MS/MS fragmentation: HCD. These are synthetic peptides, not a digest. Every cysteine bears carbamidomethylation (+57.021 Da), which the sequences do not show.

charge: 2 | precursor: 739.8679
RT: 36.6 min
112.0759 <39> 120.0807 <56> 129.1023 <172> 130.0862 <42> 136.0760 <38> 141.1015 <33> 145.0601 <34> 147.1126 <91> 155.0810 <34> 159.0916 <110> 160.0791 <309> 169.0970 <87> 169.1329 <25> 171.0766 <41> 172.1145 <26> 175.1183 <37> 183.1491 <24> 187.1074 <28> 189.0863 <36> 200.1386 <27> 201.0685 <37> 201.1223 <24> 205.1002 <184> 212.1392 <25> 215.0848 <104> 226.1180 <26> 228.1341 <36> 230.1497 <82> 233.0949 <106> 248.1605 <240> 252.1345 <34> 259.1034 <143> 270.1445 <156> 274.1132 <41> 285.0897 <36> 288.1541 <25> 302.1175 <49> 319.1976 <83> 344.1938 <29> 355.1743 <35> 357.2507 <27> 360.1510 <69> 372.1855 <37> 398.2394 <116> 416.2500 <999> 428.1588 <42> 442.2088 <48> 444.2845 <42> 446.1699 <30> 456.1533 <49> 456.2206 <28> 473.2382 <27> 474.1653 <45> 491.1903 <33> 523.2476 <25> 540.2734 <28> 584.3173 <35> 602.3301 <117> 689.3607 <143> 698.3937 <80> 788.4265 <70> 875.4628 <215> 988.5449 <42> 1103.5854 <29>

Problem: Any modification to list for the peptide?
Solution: No modification to report.

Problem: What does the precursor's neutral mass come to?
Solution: 1477.721 Da, found by subtracting 1.00728 from the m/z and multiplying the difference by 2.

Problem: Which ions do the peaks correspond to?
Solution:
- 147.1126: y1
- 248.1605: y2
- 319.1976: y3
- 416.2500: y4
- 602.3301: y5
- 689.3607: y6
- 788.4265: y7
- 875.4628: y8
- 988.5449: y9
- 233.0949: b2
- 491.1903: b5
- 129.1023: y1-18
- 130.0862: y1-17
- 230.1497: y2-18
- 398.2394: y4-18
- 584.3173: y5-18
- 215.0848: b2-18
- 302.1175: b3-18
- 474.1653: b5-17
- 205.1002: a2
- 141.1015: internal PA-28
- 145.0601: internal SG
- 169.0970: internal PA
- 171.0766: internal TS-18
- 187.1074: internal SV
- 189.0863: internal TS
- 200.1386: internal NI-28
- 201.1223: internal IS
- 228.1341: internal NI
- 252.1345: internal PAT-18
- 259.1034: internal SGN
- 270.1445: internal PAT
- 355.1743: internal WPA
- 360.1510: internal TSGN
- 372.1855: internal SGNI
- 442.2088: internal SWPA
- 456.2206: internal WPAT
- 159.0916: Imm-W

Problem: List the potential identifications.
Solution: MTSGNISVSWPATK
ID confidence: 99%

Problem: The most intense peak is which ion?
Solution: The ion y4 gives the peak at m/z 416.2500; it corresponds to the last 4 residues (PATK), charge 1+.

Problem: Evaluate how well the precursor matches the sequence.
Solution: -1.5 ppm, based on a calculated m/z of 739.8690.

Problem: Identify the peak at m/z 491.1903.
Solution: The ion b5 gives the peak at m/z 491.1903; it corresponds to the first 5 residues (MTSGN), charge 1+.

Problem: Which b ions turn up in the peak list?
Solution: b2 and b5.